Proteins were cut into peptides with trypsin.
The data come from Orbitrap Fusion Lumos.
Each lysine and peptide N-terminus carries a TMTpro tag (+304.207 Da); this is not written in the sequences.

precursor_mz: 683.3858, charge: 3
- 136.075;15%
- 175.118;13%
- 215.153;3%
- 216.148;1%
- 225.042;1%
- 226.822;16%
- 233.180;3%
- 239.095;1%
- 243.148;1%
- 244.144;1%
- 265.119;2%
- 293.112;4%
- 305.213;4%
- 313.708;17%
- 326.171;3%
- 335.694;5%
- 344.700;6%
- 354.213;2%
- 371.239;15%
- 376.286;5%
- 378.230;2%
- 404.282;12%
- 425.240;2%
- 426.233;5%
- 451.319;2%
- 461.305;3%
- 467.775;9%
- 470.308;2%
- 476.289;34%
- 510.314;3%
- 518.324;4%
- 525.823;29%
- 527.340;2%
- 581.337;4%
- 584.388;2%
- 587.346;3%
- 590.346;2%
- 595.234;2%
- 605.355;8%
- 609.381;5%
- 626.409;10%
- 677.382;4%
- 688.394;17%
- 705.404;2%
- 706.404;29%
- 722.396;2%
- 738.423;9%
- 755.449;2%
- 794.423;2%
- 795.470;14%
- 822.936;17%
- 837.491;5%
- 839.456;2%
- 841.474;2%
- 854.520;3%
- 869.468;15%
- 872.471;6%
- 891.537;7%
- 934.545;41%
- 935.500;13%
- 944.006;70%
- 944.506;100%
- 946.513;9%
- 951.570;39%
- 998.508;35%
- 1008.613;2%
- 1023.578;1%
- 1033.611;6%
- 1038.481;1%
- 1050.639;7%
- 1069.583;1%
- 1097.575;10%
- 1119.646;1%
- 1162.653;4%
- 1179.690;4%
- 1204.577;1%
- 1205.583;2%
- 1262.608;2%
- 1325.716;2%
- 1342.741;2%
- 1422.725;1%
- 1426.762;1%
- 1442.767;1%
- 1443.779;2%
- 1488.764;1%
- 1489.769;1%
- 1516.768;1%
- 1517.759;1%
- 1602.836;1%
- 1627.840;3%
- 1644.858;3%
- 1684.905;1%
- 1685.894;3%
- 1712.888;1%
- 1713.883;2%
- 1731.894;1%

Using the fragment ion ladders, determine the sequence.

Precursor m/z 683.3858, charge 3+, neutral mass 2047.136 Da.

y ladder from the C-terminus, baseline water + proton = 19.018:
y1 175.118: +156.100 = R
y3 371.239: +196.121 = possibly P + V (order not shown)
y4 527.340: +156.101 = R
y5 626.409: +99.069 = V
y6 755.449: +129.040 = E
y7 854.520: +99.071 = V
y8 951.570: +97.050 = P
y9 1050.639: +99.069 = V
y10 1179.690: +129.051 = a mass that would fit E
y11 1342.741: +163.051 = Y
y12 1443.779: +101.038 = T
y? 1644.858: +201.079 = possibly N + S (order not shown)
Intact peptide (MH+) less the final y ion: 403.28 = V with the terminal +304.21

We read the b series from the N-terminus, starting from a proton (1.007):
b1 404.282: +403.275 = V with the terminal +304.21
b2 461.305: +57.023 = G
b3 518.324: +57.019 = G
b4 605.355: +87.031 = S
b5 706.404: +101.049 = T
b6 869.468: +163.064 = Y
b7 998.508: +129.040 = a mass that would fit E
b8 1097.575: +99.067 = V

The steps fix VGGSTY[gap 129.040]VPVEVR[gap 196.121]R, where a mass stands for residues that they leave open.

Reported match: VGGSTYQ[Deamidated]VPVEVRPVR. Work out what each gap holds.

Q[Deamidated] accounts for the 129.040 gap (calc. 129.043).
PV accounts for the 196.121 gap (calc. 196.121).
Calculated mass 2047.139 Da; observed 2047.136 Da.

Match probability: 99%
Annotated peaks:
175.118 → y1
371.239 → y3
527.340 → y4
626.409 → y5
313.708 → y5²⁺
755.449 → y6
378.230 → y6²⁺
854.520 → y7
951.570 → y8
476.289 → y8²⁺
1050.639 → y9
525.823 → y9²⁺
1179.690 → y10
590.346 → y10²⁺
1342.741 → y11
1443.779 → y12
722.396 → y12²⁺
794.423 → y14²⁺
1644.858 → y15
822.936 → y15²⁺
404.282 → b1
461.305 → b2
518.324 → b3
605.355 → b4
706.404 → b5
869.468 → b6
998.508 → b7
1097.575 → b8
839.456 → b13²⁺
354.213 → y3-NH3
510.314 → y4-NH3
609.381 → y5-NH3
738.423 → y6-NH3
837.491 → y7-NH3
934.545 → y8-NH3
467.775 → y8-NH3²⁺
1033.611 → y9-NH3
1162.653 → y10-NH3
581.337 → y10-H2O²⁺
1325.716 → y11-NH3
1426.762 → y12-NH3
1627.840 → y15-NH3
587.346 → b4-H2O
688.394 → b5-H2O
376.286 → a1
841.474 → a6
1069.583 → a8
677.382 → p-H2O³⁺
265.119 → internal-TY
293.112 → internal-YQ[Deamidated]
326.171 → internal-Q[Deamidated]VP
425.240 → internal-Q[Deamidated]VPV
136.075 → imm(Y)
305.213 → intact tag